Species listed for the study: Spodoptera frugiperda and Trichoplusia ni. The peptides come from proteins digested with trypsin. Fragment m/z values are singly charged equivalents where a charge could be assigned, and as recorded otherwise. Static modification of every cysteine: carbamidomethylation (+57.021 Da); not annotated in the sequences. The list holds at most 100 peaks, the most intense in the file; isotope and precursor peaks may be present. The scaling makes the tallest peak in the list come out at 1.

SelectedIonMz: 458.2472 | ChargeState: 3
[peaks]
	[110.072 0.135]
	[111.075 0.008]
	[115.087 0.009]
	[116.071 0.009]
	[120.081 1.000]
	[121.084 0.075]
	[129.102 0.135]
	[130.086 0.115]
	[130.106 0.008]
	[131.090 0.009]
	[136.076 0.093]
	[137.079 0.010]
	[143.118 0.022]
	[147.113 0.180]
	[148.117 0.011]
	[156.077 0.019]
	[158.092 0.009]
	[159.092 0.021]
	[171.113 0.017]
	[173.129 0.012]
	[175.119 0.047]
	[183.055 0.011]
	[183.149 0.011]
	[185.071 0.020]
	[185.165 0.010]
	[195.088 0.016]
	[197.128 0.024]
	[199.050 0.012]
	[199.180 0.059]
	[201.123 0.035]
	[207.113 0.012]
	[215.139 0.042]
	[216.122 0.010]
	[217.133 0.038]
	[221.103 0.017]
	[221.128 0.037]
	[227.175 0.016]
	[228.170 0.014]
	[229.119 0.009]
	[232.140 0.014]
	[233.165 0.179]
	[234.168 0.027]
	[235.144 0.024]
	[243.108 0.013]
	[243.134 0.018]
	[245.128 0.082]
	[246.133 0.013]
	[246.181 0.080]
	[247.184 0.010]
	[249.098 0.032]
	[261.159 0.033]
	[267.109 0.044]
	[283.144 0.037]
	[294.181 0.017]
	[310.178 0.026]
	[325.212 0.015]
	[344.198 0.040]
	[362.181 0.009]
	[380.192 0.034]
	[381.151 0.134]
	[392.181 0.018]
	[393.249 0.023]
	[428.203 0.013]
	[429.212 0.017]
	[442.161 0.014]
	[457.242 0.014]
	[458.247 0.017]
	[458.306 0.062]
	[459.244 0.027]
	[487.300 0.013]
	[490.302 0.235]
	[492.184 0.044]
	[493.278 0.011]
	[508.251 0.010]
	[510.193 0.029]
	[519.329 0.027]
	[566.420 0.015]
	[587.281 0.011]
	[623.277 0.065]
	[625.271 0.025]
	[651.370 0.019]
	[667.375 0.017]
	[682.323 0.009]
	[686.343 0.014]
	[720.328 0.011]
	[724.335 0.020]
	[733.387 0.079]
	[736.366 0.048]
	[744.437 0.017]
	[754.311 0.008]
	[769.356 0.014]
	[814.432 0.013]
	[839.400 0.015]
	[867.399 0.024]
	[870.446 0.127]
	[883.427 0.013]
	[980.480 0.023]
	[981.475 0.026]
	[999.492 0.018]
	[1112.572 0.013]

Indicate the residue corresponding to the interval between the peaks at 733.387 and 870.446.
For a gap of 137.059, the match is histidine (H), with residue mass 137.059.

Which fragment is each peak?
imm(H) at 110.072; imm(H)+i at 111.075; imm(F) at 120.081; imm(F)+i at 121.084; y1-H2O at 129.102; y1-NH3 at 130.086; y1-H2O+i at 130.106; y1-NH3+i at 131.090; y1 at 147.113; y1+i at 148.117; HG internal at 195.088; y3^2 at 197.128; LI-CO internal at 199.180; IE-CO internal at 215.139; PF-CO internal at 217.133; LI internal at 227.175; y2-H2O at 228.170; a2 at 233.165; a2+i at 234.168; IE internal at 243.134; PF internal at 245.128; PF internal+i at 246.133; y2 at 246.181; y2+i at 247.184; EH-H2O internal at 249.098; b2 at 261.159; EH internal at 267.109; PFV internal at 344.198; IEH-H2O internal at 362.181; IEH internal at 380.192; HGAD internal at 381.151; y3 at 393.249; p^3 at 458.247; y4 at 490.302; LIEH internal at 493.278; y7 at 733.387; y8 at 870.446; b8 at 883.427; b9 at 980.480; y9-H2O at 981.475; y9 at 999.492; y10 at 1112.572

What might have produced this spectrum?
FLIEHGADPFVK (confidence 99%)

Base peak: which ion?
At m/z 120.081 the ion is imm(F), which denotes the immonium ion of phenylalanine.